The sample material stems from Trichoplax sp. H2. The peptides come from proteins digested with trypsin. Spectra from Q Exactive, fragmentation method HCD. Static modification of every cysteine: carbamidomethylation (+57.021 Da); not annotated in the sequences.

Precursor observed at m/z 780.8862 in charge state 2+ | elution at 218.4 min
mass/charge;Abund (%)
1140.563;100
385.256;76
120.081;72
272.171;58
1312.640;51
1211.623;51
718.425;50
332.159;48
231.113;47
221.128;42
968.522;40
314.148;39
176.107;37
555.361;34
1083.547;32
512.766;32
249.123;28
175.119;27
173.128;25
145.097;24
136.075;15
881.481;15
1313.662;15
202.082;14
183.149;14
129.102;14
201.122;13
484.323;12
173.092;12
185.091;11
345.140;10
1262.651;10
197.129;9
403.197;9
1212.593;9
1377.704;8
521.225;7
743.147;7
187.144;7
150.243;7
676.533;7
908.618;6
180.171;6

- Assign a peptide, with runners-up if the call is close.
  FTTAGDSYYAVLPR, probability 0.99

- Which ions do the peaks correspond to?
  * 120.081 = imm F
* 136.075 = imm Y
* 145.097 = internal TA-28
* 173.092 = internal TA
* 175.119 = y1
* 221.128 = a2
* 231.113 = b2-18
* 249.123 = b2
* 272.171 = y2
* 332.159 = b3-18
* 345.140 = internal TAGD
* 385.256 = y3
* 403.197 = b4-18
* 484.323 = y4
* 555.361 = y5
* 718.425 = y6
* 881.481 = y7
* 968.522 = y8
* 1083.547 = y9
* 1140.563 = y10
* 1312.640 = y12